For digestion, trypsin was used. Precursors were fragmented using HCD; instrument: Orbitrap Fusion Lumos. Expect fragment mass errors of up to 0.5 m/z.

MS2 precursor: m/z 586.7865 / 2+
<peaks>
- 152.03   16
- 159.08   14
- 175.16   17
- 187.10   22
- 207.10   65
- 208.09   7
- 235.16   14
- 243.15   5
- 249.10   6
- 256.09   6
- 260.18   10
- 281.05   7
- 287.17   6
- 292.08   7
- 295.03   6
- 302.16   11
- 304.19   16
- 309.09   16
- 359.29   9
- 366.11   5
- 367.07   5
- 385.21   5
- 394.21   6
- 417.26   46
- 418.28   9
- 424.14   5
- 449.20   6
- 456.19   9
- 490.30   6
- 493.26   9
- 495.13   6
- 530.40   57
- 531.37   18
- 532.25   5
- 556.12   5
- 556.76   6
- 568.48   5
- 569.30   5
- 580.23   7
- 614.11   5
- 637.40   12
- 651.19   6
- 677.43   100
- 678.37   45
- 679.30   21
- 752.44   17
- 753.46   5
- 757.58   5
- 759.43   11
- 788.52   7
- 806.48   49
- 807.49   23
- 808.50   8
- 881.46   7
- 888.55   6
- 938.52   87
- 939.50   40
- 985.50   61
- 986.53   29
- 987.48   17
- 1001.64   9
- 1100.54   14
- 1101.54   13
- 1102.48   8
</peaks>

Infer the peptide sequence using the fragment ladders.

The precursor is at m/z 586.7865, its charge is 2+, and its neutral mass is 1171.558 Da.

y ions in order from the C-terminus, measured from water plus a proton (19.018):
y2 260.18: +241.16 = tentatively K/Q + L/I, order unknown
y3 359.29: +99.11 = V
y4 490.30: +131.01 = M
y5 637.40: +147.10 = F
y6 752.44: +115.04 = D
y7 881.46: +129.02 = E
y8 938.52: +57.06 = G
y9 1101.54: +163.02 = Y
End of the y ladder to MH+: 71.03 = A

From a start of one proton (1.007), the b ions read from the N-terminal end:
b 235.16: +234.15 = a gap, not read here
b 292.08: +56.92 = G

Sequence with mass gaps: AYGEDFMV[241.16 Da].

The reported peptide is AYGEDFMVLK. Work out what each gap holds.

241.16: LK, 241.179 by calculation
The peptide's calculated mass is 1171.558 Da.

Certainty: very strong
Fragment assignments: 260.18 = y2, 359.29 = y3, 490.30 = y4, 637.40 = y5, 752.44 = y6, 881.46 = y7, 938.52 = y8, 1101.54 = y9, 235.16 = b2, 292.08 = b3, 243.15 = y2-NH3, 207.10 = a2, 753.46 = y6 M+1, 939.50 = y8 M+1, 1102.48 = y9 M+1